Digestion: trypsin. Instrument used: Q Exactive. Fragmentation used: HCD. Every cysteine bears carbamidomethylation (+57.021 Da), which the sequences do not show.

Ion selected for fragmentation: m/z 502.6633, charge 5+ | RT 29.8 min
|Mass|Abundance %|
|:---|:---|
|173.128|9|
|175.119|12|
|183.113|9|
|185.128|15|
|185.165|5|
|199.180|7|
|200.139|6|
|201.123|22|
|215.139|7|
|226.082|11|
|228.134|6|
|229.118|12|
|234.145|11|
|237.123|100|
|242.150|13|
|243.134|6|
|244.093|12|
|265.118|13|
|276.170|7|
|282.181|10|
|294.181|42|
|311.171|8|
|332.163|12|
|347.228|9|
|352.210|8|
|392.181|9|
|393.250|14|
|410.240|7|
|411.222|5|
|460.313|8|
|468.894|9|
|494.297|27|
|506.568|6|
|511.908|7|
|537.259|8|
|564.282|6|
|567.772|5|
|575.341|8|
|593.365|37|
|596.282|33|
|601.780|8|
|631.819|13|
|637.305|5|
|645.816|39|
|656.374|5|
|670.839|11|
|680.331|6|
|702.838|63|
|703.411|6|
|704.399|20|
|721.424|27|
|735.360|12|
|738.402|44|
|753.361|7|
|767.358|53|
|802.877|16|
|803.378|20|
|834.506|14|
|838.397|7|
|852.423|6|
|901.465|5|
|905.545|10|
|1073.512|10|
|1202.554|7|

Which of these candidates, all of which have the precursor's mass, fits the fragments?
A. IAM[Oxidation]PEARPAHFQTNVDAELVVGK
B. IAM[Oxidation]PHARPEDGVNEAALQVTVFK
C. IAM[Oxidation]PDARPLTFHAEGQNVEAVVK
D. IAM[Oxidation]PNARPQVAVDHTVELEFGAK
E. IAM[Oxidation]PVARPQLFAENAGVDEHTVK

B; IAM[Oxidation]PHARPEDGVNEAALQVTVFK.

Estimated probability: 99%
Fragment assignments: 702.838 b13++ | 767.358 b14++ | 294.181 y2 | 645.816 b12++ | 593.365 y5 | 596.282 b11++ | 494.297 y4 | 721.424 y6 | 201.123 int VT | 704.399 y6-NH3 | 803.378 b15++ isotope | 802.877 b15++ | 185.128 b2 | 393.250 y3 | 834.506 y7 | 242.150 int LQ | 332.163 b3 | 244.093 int NE | 226.082 int NE-H2O | 905.545 y8 | 173.128 int VT-CO | 468.894 b13+++ | 183.113 int VT-H2O | 352.210 y6-H2O++ | 276.170 y2-H2O | 838.397 b16++ | 511.908 b14+++ | 703.411 y6-H2O | 228.134 int QV | 200.139 int QV-CO | 637.305 b6 | 567.772 b10++